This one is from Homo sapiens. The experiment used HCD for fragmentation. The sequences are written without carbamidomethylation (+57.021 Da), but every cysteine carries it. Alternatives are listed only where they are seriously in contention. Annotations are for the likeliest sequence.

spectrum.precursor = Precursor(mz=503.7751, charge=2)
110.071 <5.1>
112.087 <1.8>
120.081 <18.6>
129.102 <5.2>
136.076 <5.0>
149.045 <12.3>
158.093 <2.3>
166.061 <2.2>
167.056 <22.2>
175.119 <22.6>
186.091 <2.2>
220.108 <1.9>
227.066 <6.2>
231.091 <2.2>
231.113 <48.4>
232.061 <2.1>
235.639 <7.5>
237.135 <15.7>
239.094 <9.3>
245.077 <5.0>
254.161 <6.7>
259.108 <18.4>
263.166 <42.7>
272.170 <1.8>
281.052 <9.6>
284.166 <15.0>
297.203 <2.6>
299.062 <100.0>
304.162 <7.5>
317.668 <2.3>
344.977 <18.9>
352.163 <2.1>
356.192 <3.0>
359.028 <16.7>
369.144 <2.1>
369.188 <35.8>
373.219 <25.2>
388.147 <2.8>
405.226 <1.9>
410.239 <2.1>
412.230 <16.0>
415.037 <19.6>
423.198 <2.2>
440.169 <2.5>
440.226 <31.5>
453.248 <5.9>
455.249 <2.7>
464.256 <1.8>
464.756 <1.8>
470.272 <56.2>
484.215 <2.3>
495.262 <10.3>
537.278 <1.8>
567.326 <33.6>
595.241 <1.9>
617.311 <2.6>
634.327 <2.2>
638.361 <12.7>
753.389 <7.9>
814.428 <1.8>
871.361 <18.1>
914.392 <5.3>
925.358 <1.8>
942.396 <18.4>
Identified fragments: 175.119 is y1; 373.219 is y3; 470.272 is y4; 235.639 is y4²⁺; 567.326 is y5; 284.166 is y5²⁺; 638.361 is y6; 753.389 is y7; 455.249 is y8²⁺; 254.161 is b2; 369.188 is b3; 440.226 is b4; 537.278 is b5; 634.327 is b6; 317.668 is b6²⁺; 158.093 is y1-NH3; 356.192 is y3-NH3; 453.248 is y4-NH3; 237.135 is b2-NH3; 352.163 is b3-NH3; 423.198 is b4-NH3; 814.428 is b8-H2O; 412.230 is a4; 495.262 is precursor-NH3²⁺; 112.087 is Imm-R-NH3
Sequences that fit:
- PRDAPPPTR (confidence 99%)
PTMs: none | Theoretical neutral mass: 1005.5356 Da | Mass error: +0.1 ppm | Matched intensity: 42% | Bond coverage: 7 of 8 | From protein: U1 small nuclear ribonucleoprotein 70 kDa (SNRNP70, P08621) | Location: 51-59 | Protein's organism: Homo sapiens